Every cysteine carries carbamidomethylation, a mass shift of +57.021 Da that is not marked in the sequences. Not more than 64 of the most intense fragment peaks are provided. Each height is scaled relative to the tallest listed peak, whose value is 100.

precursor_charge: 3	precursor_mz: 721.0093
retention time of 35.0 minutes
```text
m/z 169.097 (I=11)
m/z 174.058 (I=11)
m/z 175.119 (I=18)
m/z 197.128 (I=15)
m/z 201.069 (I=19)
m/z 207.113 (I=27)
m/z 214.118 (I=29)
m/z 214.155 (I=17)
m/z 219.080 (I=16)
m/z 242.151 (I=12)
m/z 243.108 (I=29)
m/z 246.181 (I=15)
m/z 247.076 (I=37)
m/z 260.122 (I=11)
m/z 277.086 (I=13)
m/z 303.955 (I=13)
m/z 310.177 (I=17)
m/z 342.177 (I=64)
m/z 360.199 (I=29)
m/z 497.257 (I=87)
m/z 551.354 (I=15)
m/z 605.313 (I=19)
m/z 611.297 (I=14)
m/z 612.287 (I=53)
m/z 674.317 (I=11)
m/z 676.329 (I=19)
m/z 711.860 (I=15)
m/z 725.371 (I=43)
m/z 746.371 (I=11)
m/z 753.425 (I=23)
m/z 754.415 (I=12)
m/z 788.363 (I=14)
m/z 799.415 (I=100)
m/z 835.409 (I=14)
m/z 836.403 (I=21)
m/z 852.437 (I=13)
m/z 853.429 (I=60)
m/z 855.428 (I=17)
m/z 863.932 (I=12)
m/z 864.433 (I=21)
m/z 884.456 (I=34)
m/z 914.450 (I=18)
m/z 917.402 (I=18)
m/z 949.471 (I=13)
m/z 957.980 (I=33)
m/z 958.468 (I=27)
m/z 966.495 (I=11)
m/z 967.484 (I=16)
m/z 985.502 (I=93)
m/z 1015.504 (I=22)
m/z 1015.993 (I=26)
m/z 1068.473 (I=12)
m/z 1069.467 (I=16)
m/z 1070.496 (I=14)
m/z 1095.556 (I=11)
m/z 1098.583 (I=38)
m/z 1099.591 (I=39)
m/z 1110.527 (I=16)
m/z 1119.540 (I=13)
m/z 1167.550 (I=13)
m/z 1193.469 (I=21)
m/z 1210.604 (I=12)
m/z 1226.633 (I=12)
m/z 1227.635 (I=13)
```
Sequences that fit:
1. MDSTEPAYSEKRYDEIVK	fairly confident, 90%
Formula: C93H145N23O34S
Monoisotopic mass: 2160.0045 Da
Share of listed intensity explained: 20%
Bonds covered: 6 of 17
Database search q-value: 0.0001
Protein: Elongation factor 1-alpha 2 (Eef1a2, P62631)
Residues: 155-172
Species: Mus musculus
Observed mass: 2160.006 Da
Residues whose order the peaks leave open: P6-I16, V17-K18
Fragment matches:
ion	m/z
y13(2+)	799.42
b2	247.08
y16(2+)	957.98
y17(2+)	1015.50
y14(2+) iso1	864.43
y15(2+)	914.45
y14-NH3(2+)	855.43
a2	219.08
y2	246.18
y16-NH3(2+)	949.47
y14(2+)	863.93

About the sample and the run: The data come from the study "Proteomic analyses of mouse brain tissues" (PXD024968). The sample is from Mus musculus. Proteins were digested with trypsin. Tandem mass spectra were obtained on Q Exactive HF by means of HCD fragmentation.